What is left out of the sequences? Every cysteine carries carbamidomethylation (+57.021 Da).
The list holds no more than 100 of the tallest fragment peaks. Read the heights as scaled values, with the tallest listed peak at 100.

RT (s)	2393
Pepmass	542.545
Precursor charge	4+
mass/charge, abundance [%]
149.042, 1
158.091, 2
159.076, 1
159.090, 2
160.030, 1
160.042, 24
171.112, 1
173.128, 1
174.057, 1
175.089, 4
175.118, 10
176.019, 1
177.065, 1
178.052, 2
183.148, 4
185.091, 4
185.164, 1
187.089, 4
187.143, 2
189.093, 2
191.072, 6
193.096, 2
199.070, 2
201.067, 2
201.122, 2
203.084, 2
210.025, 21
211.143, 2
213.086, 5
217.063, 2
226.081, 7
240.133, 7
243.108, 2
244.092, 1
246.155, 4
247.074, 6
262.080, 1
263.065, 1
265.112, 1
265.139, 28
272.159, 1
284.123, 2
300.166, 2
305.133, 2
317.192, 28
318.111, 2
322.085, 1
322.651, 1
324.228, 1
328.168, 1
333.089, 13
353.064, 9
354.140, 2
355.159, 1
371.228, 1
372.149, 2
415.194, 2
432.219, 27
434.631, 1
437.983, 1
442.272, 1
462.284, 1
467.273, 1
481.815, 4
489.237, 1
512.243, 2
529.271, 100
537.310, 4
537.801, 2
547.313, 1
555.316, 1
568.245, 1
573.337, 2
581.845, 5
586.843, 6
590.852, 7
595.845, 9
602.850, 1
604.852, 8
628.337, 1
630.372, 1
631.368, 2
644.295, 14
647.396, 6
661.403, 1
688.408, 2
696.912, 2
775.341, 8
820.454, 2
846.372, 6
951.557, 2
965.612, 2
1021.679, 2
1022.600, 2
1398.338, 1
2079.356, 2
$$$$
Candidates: {"ENQKKPLIGTVLAMDPDAAR": "almost certain"}
Modifications: none
Elemental formula: C93H159N27O30S
Calculated monoisotopic mass: 2166.1467 Da
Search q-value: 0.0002
Residues whose order the peaks leave open: E1-N2, P6-I8, G9-T10
Fragment annotation: y5 at 529.271; y5++ at 265.139; y3 at 317.192; y4 at 432.219; y6 at 644.295; y1 at 175.118; b11-H2O++ at 595.845; b11++ at 604.852; y7 at 775.341; b2-H2O at 226.081; int MD at 247.074; y8 at 846.372; int DP at 213.086; int AM-CO at 175.089; int DP-CO at 185.091; y2 at 246.155; int PL-CO at 183.148; int AMD at 318.111; int PDA at 284.123; b3-H2O at 354.140; int PL at 211.143; b3 at 372.149; int AM at 203.084; b8 at 951.557; b13++ at 696.912; y1-NH3 at 158.091; y4-NH3 at 415.194; int NQ at 243.108; y5-NH3 at 512.243; int TV at 201.122; y3-NH3 at 300.166; b5 at 628.337; int PDAA at 355.159; b10++ at 555.316; b8-H2O++ at 467.273; int PLI at 324.228; y6++ at 322.651; int IGTV at 371.228; b2 at 244.092; int TV-CO at 173.128; int IGT at 272.159; int GT at 159.076; int IG at 171.112

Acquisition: This sample is of Homo sapiens origin. Sample conditions: material: urine; time: within 72 hours of birth; extract: MStern Blotting tryptic digest. Protease: trypsin. Tandem mass spectra were obtained on Q Exactive by means of HCD fragmentation.